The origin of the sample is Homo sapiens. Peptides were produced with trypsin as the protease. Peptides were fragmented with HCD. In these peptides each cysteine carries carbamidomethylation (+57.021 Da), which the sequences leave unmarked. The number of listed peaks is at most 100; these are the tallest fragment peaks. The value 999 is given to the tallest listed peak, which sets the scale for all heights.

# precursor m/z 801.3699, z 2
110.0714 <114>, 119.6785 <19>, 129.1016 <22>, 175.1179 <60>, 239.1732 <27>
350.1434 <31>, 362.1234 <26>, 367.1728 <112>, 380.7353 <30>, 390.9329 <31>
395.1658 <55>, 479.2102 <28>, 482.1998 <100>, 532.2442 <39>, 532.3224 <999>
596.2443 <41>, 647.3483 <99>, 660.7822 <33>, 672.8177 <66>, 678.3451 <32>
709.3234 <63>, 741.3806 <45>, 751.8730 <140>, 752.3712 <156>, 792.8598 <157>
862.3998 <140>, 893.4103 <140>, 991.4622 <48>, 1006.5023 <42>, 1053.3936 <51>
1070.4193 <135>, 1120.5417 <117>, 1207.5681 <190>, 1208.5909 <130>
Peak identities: 110.0714 (immonium H), 175.1179 (y(1)), 367.1728 (a(3)), 395.1658 (b(3)), 482.1998 (b(4)), 532.3224 (y(4)), 596.2443 (b(5)), 647.3483 (y(5)), 672.8177 (y(11) 2+), 709.3234 (b(6)), 792.8598 (parent-NH3 2+), 893.4103 (y(7)), 1006.5023 (y(8)), 1053.3936 (b(9)-NH3), 1070.4193 (b(9)), 1120.5417 (y(9)), 1207.5681 (y(10))
Possible identities:
1) [Acetyl]-TNHSNIMDDPFIR [almost certain]
Formula: C68H104N20O23S
Monoisotopic mass: 1600.7304 Da
Explained intensity: 72%
Protein: COP9 signalosome complex subunit 2 (COPS2, P61201)
Taxon: Homo sapiens
Neutral mass: 1600.725 Da